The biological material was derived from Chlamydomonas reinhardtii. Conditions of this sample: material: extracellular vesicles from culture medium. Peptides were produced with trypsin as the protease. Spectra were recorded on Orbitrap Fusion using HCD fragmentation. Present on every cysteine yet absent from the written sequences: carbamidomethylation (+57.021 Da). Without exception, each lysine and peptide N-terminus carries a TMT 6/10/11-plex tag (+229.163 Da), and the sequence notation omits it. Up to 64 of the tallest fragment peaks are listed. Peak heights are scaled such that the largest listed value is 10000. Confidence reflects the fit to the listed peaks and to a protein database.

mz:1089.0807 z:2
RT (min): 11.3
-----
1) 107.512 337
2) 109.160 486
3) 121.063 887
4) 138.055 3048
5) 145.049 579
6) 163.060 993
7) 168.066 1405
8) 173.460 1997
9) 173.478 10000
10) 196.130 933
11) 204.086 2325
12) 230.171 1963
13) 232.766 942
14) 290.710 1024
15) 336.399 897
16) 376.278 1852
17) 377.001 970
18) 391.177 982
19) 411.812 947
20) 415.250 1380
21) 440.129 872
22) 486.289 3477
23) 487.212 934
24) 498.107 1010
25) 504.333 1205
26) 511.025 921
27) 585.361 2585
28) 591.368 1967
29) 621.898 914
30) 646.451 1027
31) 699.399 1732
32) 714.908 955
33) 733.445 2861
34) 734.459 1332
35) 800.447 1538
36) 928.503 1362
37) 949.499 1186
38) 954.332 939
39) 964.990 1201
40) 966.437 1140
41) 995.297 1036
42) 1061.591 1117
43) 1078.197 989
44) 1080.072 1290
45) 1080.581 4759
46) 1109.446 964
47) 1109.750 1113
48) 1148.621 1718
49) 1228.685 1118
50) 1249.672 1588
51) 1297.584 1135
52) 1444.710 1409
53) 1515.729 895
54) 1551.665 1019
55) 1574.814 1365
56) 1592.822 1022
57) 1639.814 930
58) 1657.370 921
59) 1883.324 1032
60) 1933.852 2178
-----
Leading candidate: NAAVNTQTAQTDAASGAK
Match probability: 0.99
Competing matches: -
Modified residues: only the fixed ones
Chemical formula: C84[13C]8H155N25[15N]2O33
From protein: Ysc84 actin-binding domain-containing protein (CHLRE_03g156250v5, A0A2K3DW14)
Organism: Chlamydomonas reinhardtii
What each peak is:
-----
1) 107.512 337 "none"
2) 109.160 486 "none"
3) 121.063 887 "none"
4) 138.055 3048 "none"
5) 145.049 579 "none"
6) 163.060 993 "none"
7) 168.066 1405 "none"
8) 173.460 1997 "none"
9) 173.478 10000 "none"
10) 196.130 933 "none"
11) 204.086 2325 "none"
12) 230.171 1963 "tag ion"
13) 232.766 942 "none"
14) 290.710 1024 "none"
15) 336.399 897 "none"
16) 376.278 1852 "y1"
17) 377.001 970 "none"
18) 391.177 982 "none"
19) 411.812 947 "none"
20) 415.250 1380 "b2"
21) 440.129 872 "none"
22) 486.289 3477 "b3"
23) 487.212 934 "none"
24) 498.107 1010 "none"
25) 504.333 1205 "y3"
26) 511.025 921 "none"
27) 585.361 2585 "b4"
28) 591.368 1967 "y4"
29) 621.898 914 "none"
30) 646.451 1027 "none"
31) 699.399 1732 "b5"
32) 714.908 955 "none"
33) 733.445 2861 "y6"
34) 734.459 1332 "none"
35) 800.447 1538 "b6"
36) 928.503 1362 "b7"
37) 949.499 1186 "y8"
38) 954.332 939 "none"
39) 964.990 1201 "none"
40) 966.437 1140 "none"
41) 995.297 1036 "none"
42) 1061.591 1117 "none"
43) 1078.197 989 "none"
44) 1080.072 1290 "p-H2O^2+"
45) 1080.581 4759 "p-NH3^2+"
46) 1109.446 964 "none"
47) 1109.750 1113 "none"
48) 1148.621 1718 "y10"
49) 1228.685 1118 "none"
50) 1249.672 1588 "y11"
51) 1297.584 1135 "none"
52) 1444.710 1409 "b12"
53) 1515.729 895 "none"
54) 1551.665 1019 "none"
55) 1574.814 1365 "y14-H2O"
56) 1592.822 1022 "y14"
57) 1639.814 930 "none"
58) 1657.370 921 "none"
59) 1883.324 1032 "none"
60) 1933.852 2178 "none"
-----